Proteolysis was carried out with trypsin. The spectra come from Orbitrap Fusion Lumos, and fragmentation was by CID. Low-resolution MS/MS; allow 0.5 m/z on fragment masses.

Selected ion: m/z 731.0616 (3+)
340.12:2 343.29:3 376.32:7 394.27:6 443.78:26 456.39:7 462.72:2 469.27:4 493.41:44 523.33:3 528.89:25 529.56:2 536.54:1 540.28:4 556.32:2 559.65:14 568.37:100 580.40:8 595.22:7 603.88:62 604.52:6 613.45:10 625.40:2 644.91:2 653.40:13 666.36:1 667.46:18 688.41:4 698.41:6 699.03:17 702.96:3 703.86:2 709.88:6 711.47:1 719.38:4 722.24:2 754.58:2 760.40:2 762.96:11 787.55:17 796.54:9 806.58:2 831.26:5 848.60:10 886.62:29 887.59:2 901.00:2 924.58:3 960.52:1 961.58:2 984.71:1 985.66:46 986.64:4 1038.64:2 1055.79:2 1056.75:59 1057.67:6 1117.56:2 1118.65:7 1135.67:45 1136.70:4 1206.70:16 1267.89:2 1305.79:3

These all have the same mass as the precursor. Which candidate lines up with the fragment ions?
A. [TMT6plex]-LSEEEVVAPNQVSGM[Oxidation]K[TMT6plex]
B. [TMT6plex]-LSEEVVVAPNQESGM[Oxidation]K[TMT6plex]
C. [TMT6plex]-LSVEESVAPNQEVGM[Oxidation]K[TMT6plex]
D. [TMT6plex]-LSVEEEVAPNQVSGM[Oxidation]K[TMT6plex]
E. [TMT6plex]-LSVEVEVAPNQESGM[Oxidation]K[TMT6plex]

The answer is B, [TMT6plex]-LSEEVVVAPNQESGM[Oxidation]K[TMT6plex]. Ion types: b and y; matched: 8 for A, 23 for B, 9 for C, 9 for D and 20 for E.

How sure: confident
Marked peaks: y1 at 376.32; y2 at 523.33; y3 at 580.40; y4 at 667.46; y5 at 796.54; y6 at 924.58; y7 at 1038.64; y8 at 1135.67; y8^2+ at 568.37; y9 at 1206.70; y9^2+ at 603.88; y10 at 1305.79; y10^2+ at 653.40; y11^2+ at 702.96; b1 at 343.29; b4 at 688.41; b5 at 787.55; b6 at 886.62; b6^2+ at 443.78; b7 at 985.66; b7^2+ at 493.41; b8 at 1056.75; b8^2+ at 528.89; b10 at 1267.89; b11^2+ at 698.41; b12^2+ at 762.96; y8-NH3 at 1118.65; b6 M+1 at 887.59; b7 M+1 at 986.64; b8 M+1 at 1057.67; y8 M+1 at 1136.70